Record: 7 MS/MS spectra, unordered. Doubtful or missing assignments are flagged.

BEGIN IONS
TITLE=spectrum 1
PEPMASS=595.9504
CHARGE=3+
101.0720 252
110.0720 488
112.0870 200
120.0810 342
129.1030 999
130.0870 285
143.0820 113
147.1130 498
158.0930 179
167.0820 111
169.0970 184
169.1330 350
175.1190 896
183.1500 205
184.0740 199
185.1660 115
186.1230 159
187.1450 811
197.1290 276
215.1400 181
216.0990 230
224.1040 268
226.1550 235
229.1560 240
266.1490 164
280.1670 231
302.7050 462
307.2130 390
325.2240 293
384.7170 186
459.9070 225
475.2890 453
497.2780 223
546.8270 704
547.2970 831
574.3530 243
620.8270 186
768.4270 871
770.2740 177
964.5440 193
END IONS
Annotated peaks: 147.1130 (y1 +K); 475.2890 (y4 +SQL); 574.3530 (y5 +V); 186.1230 (b2 +KG); 770.2740 (b8); 129.1030 (y1-H2O); 130.0870 (y1-NH3); 169.0970 (b2-NH3); 101.0720 (immonium Q)
Peptide candidates:
1) KGS(+79.97)SSADGVTNQVSQLK (long shot)
2) KGSSS(+79.97)ADGVTNQVSQLK (long shot)
3) KGSS(+79.97)SADGVTNQVSQLK (long shot)
4) KGSSSADGVT(+79.97)NQVSQLK (long shot)
Positional isomers that this scan does not fully resolve.
Source protein: Elongation factor 1 alpha-like protein (NCU03981, V5ILK5)

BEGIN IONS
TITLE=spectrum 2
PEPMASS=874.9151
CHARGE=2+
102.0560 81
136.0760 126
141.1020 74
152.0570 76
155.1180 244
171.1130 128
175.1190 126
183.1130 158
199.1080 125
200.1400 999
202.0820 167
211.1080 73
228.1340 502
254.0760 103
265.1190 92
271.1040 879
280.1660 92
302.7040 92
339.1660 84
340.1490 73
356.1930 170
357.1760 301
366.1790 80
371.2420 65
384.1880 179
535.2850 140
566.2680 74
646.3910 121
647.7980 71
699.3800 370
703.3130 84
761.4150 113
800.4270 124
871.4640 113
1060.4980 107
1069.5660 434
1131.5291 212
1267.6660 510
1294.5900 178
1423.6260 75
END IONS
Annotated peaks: 175.1190 (y1 +R); 371.2420 (y3 +PV); 699.3800 (y7); 800.4270 (y8 +T); 871.4640 (y9 +A); 1069.5660 (y11 +PT); 535.2850 (y11++); 1267.6660 (y13 +PT); 202.0820 (b2 +SN); 271.1040 (b3-H3PO4); 384.1880 (b4-H3PO4); 357.1760 (int. ATPS)
Peptide candidates:
1) SNS(+79.97)LPTPTATPSGSPVR (very likely)
2) S(+79.97)NSLPTPTATPSGSPVR (long shot)
Positional isomers that this scan does not fully resolve.
Calculated mass: 1747.8142 Da
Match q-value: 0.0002
Source protein: Uncharacterized protein (NCU04661, Q7S3B3)
Order not fixed by the main ion series: S1-N2, S3-L4, P5-T6, P7-T8, P11-S14, P15-V16

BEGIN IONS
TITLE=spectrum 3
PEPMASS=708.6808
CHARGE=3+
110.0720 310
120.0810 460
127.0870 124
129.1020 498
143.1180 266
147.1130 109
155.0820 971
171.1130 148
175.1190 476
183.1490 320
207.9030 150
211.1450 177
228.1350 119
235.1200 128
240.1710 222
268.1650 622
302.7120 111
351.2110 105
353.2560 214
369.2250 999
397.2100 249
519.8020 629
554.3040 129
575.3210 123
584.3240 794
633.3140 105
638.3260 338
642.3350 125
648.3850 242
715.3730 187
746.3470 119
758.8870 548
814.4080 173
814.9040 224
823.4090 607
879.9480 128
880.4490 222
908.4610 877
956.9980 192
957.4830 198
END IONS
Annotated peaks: 175.1190 (y1 +R); 369.2250 (y3 +PP); 746.3470 (y6 +PLS(+79.97)); 633.3140 (y10++); 211.1450 (b2 +LP); 268.1650 (b3 +G); 648.3850 (y6-H3PO4); 519.8020 (y9-H3PO4++); 584.3240 (y10-H3PO4++); 715.3730 (y12-H3PO4++); 758.8870 (y13-H3PO4++); 823.4090 (y14-H3PO4++); 879.9480 (y15-H3PO4++); 908.4610 (y16-H3PO4++); 956.9980 (y17-H3PO4++); 183.1490 (a2); 240.1710 (a3); 127.0870 (int. PG-CO); 143.1180 (int. GI-CO); 155.0820 (int. PG); 171.1130 (int. GI); 235.1200 (int. PH); 397.2100 (int. PGIE); 110.0720 (immonium H); 120.0810 (immonium F); 880.4490 (y15-H3PO4++ iso1)
Peptide candidates:
1) LPGIESFDEPHRPLS(+79.97)PPR (near certain)
Calculated mass: 2123.0201 Da
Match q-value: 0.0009
Source protein: C2H2 transcription factor (NCU05064, Q7RXC0)
Order not fixed by the main ion series: L1-P2, I4-D8, E9-R12, P13-S15

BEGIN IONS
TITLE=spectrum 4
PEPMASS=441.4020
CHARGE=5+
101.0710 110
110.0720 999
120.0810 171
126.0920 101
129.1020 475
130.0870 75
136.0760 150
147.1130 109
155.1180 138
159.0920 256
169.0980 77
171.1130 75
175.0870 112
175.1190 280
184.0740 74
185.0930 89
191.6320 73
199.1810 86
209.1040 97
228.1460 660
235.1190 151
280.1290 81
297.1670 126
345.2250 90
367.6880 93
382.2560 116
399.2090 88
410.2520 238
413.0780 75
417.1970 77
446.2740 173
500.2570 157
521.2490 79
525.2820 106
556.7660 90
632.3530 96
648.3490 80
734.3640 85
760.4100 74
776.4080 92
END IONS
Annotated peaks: 175.1190 (y1 +R); 399.2090 (y3 +HS); 500.2570 (y4 +T); 734.3640 (y6 +PH); 367.6880 (y6++); 521.2490 (y9++ +GYS); 556.7660 (y10++ +A); 417.1970 (y11+++ +H); 228.1460 (b2 +RA); 297.1670 (b3-H3PO4); 410.2520 (b4-H3PO4); 525.2820 (b5-H3PO4); 185.0930 (int. PS); 209.1040 (int. HA); 235.1190 (int. PH); 110.0720 (immonium H); 120.0810 (immonium F); 136.0760 (immonium Y)
Peptide candidates:
1) RAS(+79.97)LDPSFHAGYSPHTHSR (very likely)
Calculated mass: 2201.9756 Da
Source protein: Uncharacterized protein (NCU04199, Q1K7D5)
Order not fixed by the main ion series: R1-A2, S3-F8, G11-S13, P14-H15, H17-S18

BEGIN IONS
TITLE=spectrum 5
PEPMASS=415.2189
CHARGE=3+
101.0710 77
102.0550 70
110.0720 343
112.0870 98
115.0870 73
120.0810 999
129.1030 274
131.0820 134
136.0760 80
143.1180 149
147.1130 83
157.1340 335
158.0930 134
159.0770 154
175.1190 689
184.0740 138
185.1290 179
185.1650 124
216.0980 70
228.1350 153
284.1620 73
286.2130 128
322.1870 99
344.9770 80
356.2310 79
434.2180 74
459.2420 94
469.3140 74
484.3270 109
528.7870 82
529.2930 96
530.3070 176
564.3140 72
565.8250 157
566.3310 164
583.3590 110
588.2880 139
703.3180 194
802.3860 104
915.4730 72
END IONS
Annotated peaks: 175.1190 (y1 +R); 322.1870 (y2 +F); 459.2420 (y3 +H); 588.2880 (y4 +E); 703.3180 (y5 +D); 802.3860 (y6 +V); 915.4730 (y7 +L); 159.0770 (b2 +TG); 216.0980 (b3 +G); 158.0930 (y1-NH3); 131.0820 (a2); 228.1350 (int. GGI); 102.0550 (immonium E); 110.0720 (immonium H); 112.0870 (immonium R-NH3); 120.0810 (immonium F)
Peptide candidates:
1) TGGILVDEHFR (near certain)
Calculated mass: 1242.6357 Da
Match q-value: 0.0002
Source protein: Pyridine nucleotide-disulfide oxidoreductase (ndi-1, Q7RXQ5)
Order not fixed by the main ion series: T1-G2

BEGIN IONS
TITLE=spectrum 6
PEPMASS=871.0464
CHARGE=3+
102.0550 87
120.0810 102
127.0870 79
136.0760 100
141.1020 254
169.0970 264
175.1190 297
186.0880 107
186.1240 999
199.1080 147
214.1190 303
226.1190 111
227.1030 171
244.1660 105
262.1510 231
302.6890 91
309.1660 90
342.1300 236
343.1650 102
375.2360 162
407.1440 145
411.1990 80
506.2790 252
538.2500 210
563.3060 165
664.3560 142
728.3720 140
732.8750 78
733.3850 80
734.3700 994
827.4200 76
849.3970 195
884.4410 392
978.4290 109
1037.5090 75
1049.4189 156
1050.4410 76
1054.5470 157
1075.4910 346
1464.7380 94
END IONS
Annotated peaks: 175.1190 (y1 +R); 563.3060 (y5); 664.3560 (y6 +T); 827.4200 (y7 +Y); 884.4410 (y8 +G); 1054.5470 (y10 +GI); 1464.7380 (y15); 732.8750 (y15++); 407.1440 (b3-H3PO4); 1049.4189 (b10-H3PO4); 186.0880 (int. AGG); 226.1190 (int. GAP); 411.1990 (int. PAGGQ); 136.0760 (immonium Y)
Peptide candidates:
1) S(+79.97)RT(+79.97)PMTGQGAPAGGQGIGYTGPPHR (likely)
2) SRT(+79.97)PMT(+79.97)GQGAPAGGQGIGYTGPPHR (long shot)
Positional isomers that this scan does not fully resolve.
Source protein: RNP domain-containing protein (NCU02404, V5ILJ4)

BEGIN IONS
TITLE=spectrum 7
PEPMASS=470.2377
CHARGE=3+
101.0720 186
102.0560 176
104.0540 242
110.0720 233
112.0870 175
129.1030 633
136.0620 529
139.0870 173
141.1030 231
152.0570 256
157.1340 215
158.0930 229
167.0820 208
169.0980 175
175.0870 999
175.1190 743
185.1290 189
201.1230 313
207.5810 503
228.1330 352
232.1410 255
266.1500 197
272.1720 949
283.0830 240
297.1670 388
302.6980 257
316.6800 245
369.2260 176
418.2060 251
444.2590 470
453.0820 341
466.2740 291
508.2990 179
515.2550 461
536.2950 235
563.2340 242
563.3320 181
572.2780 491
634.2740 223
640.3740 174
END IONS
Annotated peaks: 175.1190 (y1 +R); 272.1720 (y2 +P); 369.2260 (y3 +P); 466.2740 (y4 +P); 563.3320 (y5 +P); 185.1290 (b2 +LA); 158.0930 (y1-NH3); 316.6800 (y6-H3PO4++); 157.1340 (a2); 101.0720 (immonium Q); 112.0870 (immonium R-NH3)
Peptide candidates:
1) LAATQPPS(+79.97)PPPPR (very likely)
Calculated mass: 1407.6912 Da
Source protein: Inositol polyphosphate phosphatase (NCU03792, Q1K7H6)
Order not fixed by the main ion series: L1-A2, A3-S8

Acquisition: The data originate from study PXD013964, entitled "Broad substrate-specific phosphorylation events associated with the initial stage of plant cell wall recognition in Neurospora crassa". Taxonomy: Neurospora crassa. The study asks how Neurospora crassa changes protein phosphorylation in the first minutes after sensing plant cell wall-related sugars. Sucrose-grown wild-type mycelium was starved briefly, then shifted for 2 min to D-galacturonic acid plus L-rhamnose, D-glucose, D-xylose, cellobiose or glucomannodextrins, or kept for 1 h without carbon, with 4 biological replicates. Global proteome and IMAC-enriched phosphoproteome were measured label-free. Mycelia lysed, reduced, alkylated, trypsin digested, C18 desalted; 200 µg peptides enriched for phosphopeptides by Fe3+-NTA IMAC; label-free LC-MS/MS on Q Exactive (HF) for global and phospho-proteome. Protein digestion was performed with trypsin.